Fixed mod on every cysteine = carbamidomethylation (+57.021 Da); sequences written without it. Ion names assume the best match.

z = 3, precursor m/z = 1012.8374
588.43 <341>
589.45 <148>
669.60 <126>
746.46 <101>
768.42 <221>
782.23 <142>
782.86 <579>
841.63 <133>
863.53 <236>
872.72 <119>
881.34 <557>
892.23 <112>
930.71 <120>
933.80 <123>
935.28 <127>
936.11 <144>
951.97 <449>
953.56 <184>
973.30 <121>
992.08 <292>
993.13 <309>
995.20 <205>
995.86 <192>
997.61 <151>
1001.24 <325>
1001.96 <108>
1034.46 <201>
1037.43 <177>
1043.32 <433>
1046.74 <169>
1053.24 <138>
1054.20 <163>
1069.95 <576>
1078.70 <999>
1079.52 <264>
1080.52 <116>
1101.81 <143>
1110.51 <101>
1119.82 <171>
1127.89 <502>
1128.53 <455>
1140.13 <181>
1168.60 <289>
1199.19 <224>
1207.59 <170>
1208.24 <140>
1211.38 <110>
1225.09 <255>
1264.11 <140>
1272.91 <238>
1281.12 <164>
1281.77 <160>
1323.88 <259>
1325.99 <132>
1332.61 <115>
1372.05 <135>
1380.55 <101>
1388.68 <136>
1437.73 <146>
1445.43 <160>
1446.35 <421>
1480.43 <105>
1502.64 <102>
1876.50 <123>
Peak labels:
588.43  y5
872.72  y8 +NGI
768.42  y14 2+
1043.32  y19 2+
1078.70  y20 2+ +A
1128.53  y21 2+ +V
1325.99  y25 2+
669.60  b7
782.86  b8 +I
951.97  b19 2+
1140.13  b22 2+ +DFN
1168.60  b23 2+ +G
1281.77  b25 2+ +IL
1332.61  b26 2+ +T
1069.95  y20-H2O 2+
1272.91  b25-H2O 2+
1380.55  b27-H2O 2+
589.45  y5 iso1
Interpretation: LTGDPNAIVATGNYNTGDQDFNGILTNIK
Confidence in the match: 90%
Close rivals: none
PTMs: none
Molecular formula: C131H206N36O47
Monoisotopic mass: 3035.4836 Da
Precursor mass error: +2.2 ppm
Explained intensity: 40%
Bonds covered: 13 of 28
Neutral mass: 3035.490 Da
Stretches of unproven order: L1-D4, P5-A7, T11-N15, T16-Q19, D20-F21, N27-K29

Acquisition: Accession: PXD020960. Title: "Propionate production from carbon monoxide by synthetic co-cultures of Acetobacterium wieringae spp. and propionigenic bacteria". Species in the dataset: Acetobacterium wieringae and Anaerotignum neopropionicum DSM 3847. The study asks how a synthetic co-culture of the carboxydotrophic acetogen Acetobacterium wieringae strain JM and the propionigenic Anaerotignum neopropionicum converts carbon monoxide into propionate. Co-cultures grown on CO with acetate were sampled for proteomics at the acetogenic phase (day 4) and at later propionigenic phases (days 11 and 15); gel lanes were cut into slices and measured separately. Sample conditions: strain: Acetobacterium wieringae strain JM + Anaerotignum neopropionicum DSM 3847; material: cell pellet; treatment: carbon monoxide with 20 mM acetate; medium: basal medium with 1 mM formate, 0.1 g/L yeast extract, 20 mM acetate, CO/N2/CO2 (50:30:20) headspace; time: day 15; extract: SDS lysate, in-gel trypsin digest; fraction: gel slice 2. The protease here was trypsin. Spectra were acquired by CID fragmentation; the instrument was LTQ Orbitrap. Low-resolution MS/MS; allow 0.5 m/z on fragment masses.